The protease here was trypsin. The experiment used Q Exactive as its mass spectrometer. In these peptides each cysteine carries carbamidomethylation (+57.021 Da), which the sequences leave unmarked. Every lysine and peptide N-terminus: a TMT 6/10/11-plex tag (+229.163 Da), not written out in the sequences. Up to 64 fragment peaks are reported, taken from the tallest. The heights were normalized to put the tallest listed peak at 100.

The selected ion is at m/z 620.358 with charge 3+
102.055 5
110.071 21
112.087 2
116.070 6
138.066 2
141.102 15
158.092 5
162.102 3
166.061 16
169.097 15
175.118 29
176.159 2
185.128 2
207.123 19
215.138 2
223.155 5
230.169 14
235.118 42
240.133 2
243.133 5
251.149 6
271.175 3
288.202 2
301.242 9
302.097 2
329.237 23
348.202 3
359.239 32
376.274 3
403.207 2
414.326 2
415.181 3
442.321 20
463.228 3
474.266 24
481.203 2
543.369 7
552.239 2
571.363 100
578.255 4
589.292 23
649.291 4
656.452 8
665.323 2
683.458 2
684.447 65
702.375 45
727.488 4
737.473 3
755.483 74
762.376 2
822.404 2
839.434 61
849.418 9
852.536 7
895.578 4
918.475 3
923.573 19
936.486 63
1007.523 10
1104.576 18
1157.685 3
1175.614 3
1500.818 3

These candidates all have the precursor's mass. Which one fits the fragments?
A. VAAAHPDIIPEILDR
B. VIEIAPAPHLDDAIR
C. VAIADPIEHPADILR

Final answer: B, VIEIAPAPHLDDAIR. Compare the matched b and y ions: 2 for A, 20 for B and 3 for C.

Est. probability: 0.99
Ions assigned: 102.055 = Imm-E; 110.071 = Imm-H; 112.087 = Imm-R-NH3; 141.102 = int(AP-CO); 158.092 = y1-NH3; 169.097 = int(AP); 175.118 = y1; 185.128 = int(IA); 207.123 = int(PH-CO); 215.138 = int(IE-CO); 223.155 = int(HL-CO); 230.169 = tag ion; 235.118 = int(PH); 240.133 = int(APA); 243.133 = int(IE); 251.149 = int(HL); 271.175 = y2-NH3; 288.202 = y2; 301.242 = a1; 302.097 = int(DDA); 329.237 = b1; 348.202 = int(PHL); 359.239 = y3; 403.207 = int(PAPH); 414.326 = a2; 415.181 = int(LDDA); 442.321 = b2; 463.228 = int(PHLD); 474.266 = y4; 481.203 = int(HLDD); 543.369 = a3; 571.363 = b3; 578.255 = int(PHLDD); 589.292 = y5; 649.291 = int(PHLDDA); 656.452 = a4; 684.447 = b4; 702.375 = y6; 727.488 = a5; 737.473 = b5-H2O; 755.483 = b5; 822.404 = y7-NH3; 839.434 = y7; 852.536 = b6; 895.578 = a7; 918.475 = y8-H2O; 923.573 = b7; 936.486 = y8; 1007.523 = y9; 1104.576 = y10; 1157.685 = b9; 1175.614 = y11; 1500.818 = b12